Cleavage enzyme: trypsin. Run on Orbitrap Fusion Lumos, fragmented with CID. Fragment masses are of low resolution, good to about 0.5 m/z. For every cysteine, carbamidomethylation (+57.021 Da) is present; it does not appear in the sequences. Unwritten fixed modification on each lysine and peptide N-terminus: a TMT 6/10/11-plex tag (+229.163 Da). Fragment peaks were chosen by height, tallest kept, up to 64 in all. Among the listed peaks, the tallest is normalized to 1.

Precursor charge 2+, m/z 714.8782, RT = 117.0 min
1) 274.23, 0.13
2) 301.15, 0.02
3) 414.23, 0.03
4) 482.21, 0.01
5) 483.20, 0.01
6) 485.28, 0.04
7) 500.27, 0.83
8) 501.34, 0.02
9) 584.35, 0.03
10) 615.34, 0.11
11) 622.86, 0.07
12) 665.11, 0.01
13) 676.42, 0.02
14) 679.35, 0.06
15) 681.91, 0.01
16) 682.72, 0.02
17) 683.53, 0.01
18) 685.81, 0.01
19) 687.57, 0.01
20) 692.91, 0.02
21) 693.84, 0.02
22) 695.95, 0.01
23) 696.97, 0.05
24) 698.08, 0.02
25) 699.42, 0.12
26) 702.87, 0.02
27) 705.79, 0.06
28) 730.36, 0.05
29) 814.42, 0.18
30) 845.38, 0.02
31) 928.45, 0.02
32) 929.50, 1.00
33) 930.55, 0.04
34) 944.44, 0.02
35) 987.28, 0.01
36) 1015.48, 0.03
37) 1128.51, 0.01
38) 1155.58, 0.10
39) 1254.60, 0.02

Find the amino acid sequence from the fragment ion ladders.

The uncharged mass of the precursor at m/z 714.8782 (2+) is 1427.742 Da.

y series from the C-terminal end, starting value H2O + H+ (19.018):
y2 274.23: +255.21 = a gap that may be R + V (this step gives no order)
y4 500.27: +226.04 = a gap that may be E + P, or L/I + L/I (this step gives no order)
y5 615.34: +115.07 = D
y6 730.36: +115.02 = D
y8 944.44: +214.08 = a gap that may be D + V, or L/I + T (this step gives no order)
y9 1015.48: +71.04 = A
Step from the final y ion to the whole peptide (MH+): 413.27 = a gap that may be A + L/I, or P + S, after taking off the terminal +229.16 (this step gives no order)

Starting from a proton (1.007), the b series reads from the N-terminus:
b1 301.15: +300.14 = A with the terminal +229.16
b2 414.23: +113.08 = L/I
b3 485.28: +71.05 = A
b4 584.35: +99.07 = V
b5 699.42: +115.07 = D
b6 814.42: +115.00 = D
b7 929.50: +115.08 = D
b9 1155.58: +226.08 = a gap that may be E + P, or L/I + L/I (this step gives no order)
b10 1254.60: +99.02 = V
Beyond the last b ion, up to the whole peptide (MH+, less water): 156.14 = R

From these steps alone: ALAVDDD<gap 226.08>VR. Any L could be I.

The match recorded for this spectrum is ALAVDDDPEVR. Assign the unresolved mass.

226.08 = PE (calculated 226.095)
The whole peptide comes to 1427.746 Da, against 1427.742 measured.

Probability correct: 0.99
Interpreted peaks: b7 at 929.50, y4 at 500.27, b6 at 814.42, y2 at 274.23, b5 at 699.42, y5 at 615.34, b9 at 1155.58, prec-18^2+ at 705.79, y6 at 730.36, b7 13C at 930.55, b3 at 485.28, b4 at 584.35, y9 at 1015.48, b2 at 414.23, y4 13C at 501.34, b1 at 301.15, y8 at 944.44, b10 at 1254.60